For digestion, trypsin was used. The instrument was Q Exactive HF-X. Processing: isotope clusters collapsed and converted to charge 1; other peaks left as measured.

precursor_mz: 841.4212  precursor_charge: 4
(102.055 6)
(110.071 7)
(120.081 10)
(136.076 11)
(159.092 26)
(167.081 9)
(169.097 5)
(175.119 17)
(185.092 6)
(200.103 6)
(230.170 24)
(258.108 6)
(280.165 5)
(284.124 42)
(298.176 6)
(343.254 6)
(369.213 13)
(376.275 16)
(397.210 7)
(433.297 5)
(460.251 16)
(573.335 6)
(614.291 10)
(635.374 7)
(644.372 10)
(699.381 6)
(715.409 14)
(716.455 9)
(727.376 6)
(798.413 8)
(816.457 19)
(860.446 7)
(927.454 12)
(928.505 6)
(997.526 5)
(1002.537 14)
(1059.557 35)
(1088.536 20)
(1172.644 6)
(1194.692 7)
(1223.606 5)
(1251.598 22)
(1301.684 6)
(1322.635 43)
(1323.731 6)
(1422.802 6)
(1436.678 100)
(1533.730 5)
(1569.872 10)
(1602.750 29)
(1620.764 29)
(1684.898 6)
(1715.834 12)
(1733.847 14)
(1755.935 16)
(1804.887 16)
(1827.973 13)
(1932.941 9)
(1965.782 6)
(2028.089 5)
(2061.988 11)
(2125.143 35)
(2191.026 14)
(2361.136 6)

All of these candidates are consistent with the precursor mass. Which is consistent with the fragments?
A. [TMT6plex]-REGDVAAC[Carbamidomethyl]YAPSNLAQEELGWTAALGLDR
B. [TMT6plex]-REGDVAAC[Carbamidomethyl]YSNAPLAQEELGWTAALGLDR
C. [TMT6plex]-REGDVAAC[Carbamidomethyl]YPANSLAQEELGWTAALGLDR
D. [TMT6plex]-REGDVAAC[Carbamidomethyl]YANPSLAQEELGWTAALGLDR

D: [TMT6plex]-REGDVAAC[Carbamidomethyl]YANPSLAQEELGWTAALGLDR.

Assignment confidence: firm, 99%
Labelled peaks: y1 +R at 175.119, y4 +GLD at 460.251, y5 +L at 573.335, y6 +A at 644.372, y7 +A at 715.409, y8 +T at 816.457, y9 +W at 1002.537, y10 +G at 1059.557, y11 +L at 1172.644, y12 +E at 1301.684, b7 at 928.505, b8 +C[Carbamidomethyl] at 1088.536, b9 +Y at 1251.598, b10 +A at 1322.635, b11 +N at 1436.678, b12 +P at 1533.730, b13 +S at 1620.764, b14 +L at 1733.847, b15 +A at 1804.887, b16 +Q at 1932.941, b17 +E at 2061.988, b18 +E at 2191.026, b20 +LG at 2361.136, b13-H2O at 1602.750, b14-H2O at 1715.834, a9 at 1223.606, int. PS-H2O at 167.081, int. PS at 185.092, int. AQ at 200.103, int. QE at 258.108, int. PSL-H2O at 280.165, int. PSL at 298.176, int. PSLA at 369.213, imm E at 102.055, imm Y at 136.076, imm W at 159.092, intact tag at 230.170